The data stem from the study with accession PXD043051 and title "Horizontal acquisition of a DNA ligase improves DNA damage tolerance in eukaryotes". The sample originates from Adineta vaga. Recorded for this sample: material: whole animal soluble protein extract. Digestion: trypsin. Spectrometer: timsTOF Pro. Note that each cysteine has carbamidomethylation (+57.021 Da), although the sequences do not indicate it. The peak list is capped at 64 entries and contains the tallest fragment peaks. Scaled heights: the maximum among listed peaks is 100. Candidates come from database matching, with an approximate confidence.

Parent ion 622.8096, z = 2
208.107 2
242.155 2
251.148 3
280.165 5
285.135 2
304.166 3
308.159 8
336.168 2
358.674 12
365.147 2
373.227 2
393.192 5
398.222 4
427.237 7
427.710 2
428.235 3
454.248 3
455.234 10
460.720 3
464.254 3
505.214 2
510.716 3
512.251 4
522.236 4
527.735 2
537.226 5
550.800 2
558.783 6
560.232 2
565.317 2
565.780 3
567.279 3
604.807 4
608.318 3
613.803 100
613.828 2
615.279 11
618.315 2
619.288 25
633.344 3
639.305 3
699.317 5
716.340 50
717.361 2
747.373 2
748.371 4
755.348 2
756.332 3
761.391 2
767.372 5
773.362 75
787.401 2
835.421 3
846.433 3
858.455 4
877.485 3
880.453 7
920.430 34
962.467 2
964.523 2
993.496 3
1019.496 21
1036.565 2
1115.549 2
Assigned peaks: 208.107 = b2-H2O | 304.166 = internal VFG | 308.159 = b3-NH3 | 358.674 = y6++ | 393.192 = y3 | 454.248 = b4-H2O | 455.234 = b4-NH3 | 460.720 = y8++ | 505.214 = y4-NH3 | 512.251 = b5-NH3 | 522.236 = y4 | 558.783 = y10++ | 608.318 = b6-H2O | 613.803 = parent-H2O++ | 619.288 = y5 | 699.317 = y6-NH3 | 716.340 = y6 | 755.348 = y7-H2O | 756.332 = y7-NH3 | 773.362 = y7 | 920.430 = y8 | 1019.496 = y9
Proposed sequence: QPVFGPPESMR
Reliability: firm
Theoretical neutral mass: 1243.6019 Da
Bond coverage: 8 of 10
Observed mass: 1243.605 Da